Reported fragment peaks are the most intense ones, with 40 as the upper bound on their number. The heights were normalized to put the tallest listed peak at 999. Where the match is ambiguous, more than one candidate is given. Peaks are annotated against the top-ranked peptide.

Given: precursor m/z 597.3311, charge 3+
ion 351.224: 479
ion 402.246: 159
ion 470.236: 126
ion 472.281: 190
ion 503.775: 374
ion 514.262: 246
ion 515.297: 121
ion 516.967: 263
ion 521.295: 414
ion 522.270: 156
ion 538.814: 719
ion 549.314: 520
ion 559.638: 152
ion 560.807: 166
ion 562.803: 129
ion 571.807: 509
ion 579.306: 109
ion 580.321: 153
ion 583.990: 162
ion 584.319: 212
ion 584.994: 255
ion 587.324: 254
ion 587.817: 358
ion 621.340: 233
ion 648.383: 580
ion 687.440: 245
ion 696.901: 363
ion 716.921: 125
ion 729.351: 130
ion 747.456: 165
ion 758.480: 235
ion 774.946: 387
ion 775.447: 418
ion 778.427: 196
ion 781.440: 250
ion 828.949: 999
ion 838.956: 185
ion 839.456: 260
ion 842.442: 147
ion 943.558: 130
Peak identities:
402.246	y(3)
521.295	y(13)(3+)
522.270	b(9)(2+)
549.314	y(4)
559.638	y(14)(3+)
562.803	b(10)-18(2+)
571.807	b(10)(2+)
621.340	b(11)(2+)
648.383	y(5)
716.921	y(12)(2+)
747.456	y(6)
781.440	y(13)(2+)
838.956	y(14)(2+)
839.456	y(14)(2+)+i
Best hit: IDQ(deam)NSLKDKVVFINR
Est. probability: 95%
Formula: C79H132N22O25
Precursor mass error: -1.1 ppm
Cleavages seen: 7 of 14
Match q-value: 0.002

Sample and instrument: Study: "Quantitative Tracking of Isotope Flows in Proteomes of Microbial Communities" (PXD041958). Chemoautotrophic acid mine drainage biofilms grown in laboratory bioreactors with (15NH4)2SO4 as nitrogen source; whole-cell protein extract digested and analysed by LC-MS/MS on an LTQ Orbitrap Velos with Orbitrap MS2. Sample conditions: organism: acid mine drainage microbial community; material: biofilm; time: time point 0; setting: laboratory bioreactor, 40 °C, aerobic. Proteolytic enzyme: trypsin. Fragment spectra were generated by CID and measured on LTQ Orbitrap Velos.